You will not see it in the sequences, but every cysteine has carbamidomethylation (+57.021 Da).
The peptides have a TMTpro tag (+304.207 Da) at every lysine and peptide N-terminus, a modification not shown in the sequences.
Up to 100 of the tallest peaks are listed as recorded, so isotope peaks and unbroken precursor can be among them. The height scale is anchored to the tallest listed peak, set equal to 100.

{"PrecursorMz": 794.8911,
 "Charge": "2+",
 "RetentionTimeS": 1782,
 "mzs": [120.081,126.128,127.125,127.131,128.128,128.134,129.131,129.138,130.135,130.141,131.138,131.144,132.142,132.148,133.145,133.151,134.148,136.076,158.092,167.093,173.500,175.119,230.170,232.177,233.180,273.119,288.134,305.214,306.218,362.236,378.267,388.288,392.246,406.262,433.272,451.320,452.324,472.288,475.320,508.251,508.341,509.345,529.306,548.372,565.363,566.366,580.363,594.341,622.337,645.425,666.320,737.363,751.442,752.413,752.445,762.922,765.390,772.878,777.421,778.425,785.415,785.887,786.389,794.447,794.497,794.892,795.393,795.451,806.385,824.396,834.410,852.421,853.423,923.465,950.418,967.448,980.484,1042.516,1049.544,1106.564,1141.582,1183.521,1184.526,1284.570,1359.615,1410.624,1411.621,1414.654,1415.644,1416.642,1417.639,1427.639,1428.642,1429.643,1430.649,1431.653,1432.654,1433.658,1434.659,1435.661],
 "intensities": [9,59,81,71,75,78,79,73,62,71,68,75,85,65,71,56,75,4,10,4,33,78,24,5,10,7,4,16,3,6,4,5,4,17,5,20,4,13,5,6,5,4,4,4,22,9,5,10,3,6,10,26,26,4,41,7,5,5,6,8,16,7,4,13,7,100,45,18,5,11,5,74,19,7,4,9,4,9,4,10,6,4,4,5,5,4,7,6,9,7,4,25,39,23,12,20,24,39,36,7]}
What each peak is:
ion	m/z
y1	175.119
y4	508.251
y6	666.320
y7	765.390
y8	852.421
y9	967.448
y11	1183.521
b1	406.262
b3	622.337
b4	737.363
b5	824.396
b6	923.465
b7	980.484
b11	1414.654
y1-NH3	158.092
y2-NH3	273.119
y8-H2O	834.410
y9-NH3	950.418
b5-H2O	806.385
a1	378.267
a3	594.341
parent-H2O^2+	785.887
parent^2+	794.892
immonium F	120.081
tag ion	305.214
reporter ion	126.128
reporter ion	127.125
reporter ion	127.131
reporter ion	128.128
reporter ion	128.134
reporter ion	129.131
reporter ion	129.138
reporter ion	130.135
reporter ion	130.141
reporter ion	131.138
reporter ion	131.144
reporter ion	132.142
reporter ion	132.148
reporter ion	133.145
reporter ion	133.151
reporter ion	134.148
tag ion isotope	306.218
parent-H2O^2+ isotope	786.389
parent^2+ isotope	795.393
y8 isotope	853.423
y11 isotope	1184.526
ID: TSEDSVGTFADR
Confidence: high
Other contenders: none close
PTMs: only the fixed ones; Chemical formula: C60[13C]7H106N16[15N]2O26; Calculated monoisotopic mass: 1587.7701 Da; Mass error: -1.6 ppm; Intensity explained: 72%; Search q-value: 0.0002; From protein: Protein Shroom2 (Shroom2, Q7TP36); Position in protein: 690-701; Organism: Rattus norvegicus; Observed mass: 1587.768 Da
Likely also present: TTSPATDAGHVQEPSEPSLR (3+), giving y4 472.288, y7 785.415, y9 1042.516, b8 1049.544, b9 1106.564, y10 1141.582

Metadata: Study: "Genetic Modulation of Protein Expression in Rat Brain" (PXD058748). Source organism: Rattus norvegicus. The proteins had been digested by trypsin. Data were collected with HCD fragmentation on Orbitrap Fusion.